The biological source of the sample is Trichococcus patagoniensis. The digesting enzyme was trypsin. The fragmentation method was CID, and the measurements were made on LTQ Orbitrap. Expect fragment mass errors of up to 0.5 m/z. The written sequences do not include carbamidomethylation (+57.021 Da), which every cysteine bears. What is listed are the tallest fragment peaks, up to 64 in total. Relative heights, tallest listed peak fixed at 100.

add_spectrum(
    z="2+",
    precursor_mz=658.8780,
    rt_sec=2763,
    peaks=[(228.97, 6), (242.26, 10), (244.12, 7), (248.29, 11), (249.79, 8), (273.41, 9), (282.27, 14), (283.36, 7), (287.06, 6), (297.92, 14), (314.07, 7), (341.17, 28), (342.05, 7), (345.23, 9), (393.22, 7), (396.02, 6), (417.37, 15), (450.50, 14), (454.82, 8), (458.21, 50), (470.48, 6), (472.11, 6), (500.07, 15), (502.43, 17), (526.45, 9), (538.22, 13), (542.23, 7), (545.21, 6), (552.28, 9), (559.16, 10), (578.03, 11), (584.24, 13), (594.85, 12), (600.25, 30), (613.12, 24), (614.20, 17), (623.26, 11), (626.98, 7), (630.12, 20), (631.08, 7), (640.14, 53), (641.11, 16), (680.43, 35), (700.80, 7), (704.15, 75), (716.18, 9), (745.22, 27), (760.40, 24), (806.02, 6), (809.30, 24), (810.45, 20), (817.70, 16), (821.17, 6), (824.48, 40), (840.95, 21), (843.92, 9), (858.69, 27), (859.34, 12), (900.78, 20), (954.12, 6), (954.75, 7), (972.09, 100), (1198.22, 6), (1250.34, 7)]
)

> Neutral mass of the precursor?
1315.741 Da. Working: subtract the proton mass 1.00728 from the m/z, then multiply by 2.

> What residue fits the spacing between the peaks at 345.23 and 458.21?
The spacing of 112.98 matches leucine or isoleucine (L/I), whose residue mass is 113.08.

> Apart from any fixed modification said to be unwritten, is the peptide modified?
No modification to report.

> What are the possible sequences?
{"EADALLFVLPTK": 0.99}

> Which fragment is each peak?
297.92 b3-H2O; 345.23 y3; 458.21 y4; 472.11 a5; 500.07 b5; 613.12 b6; 704.15 y6; 760.40 b7; 859.34 b8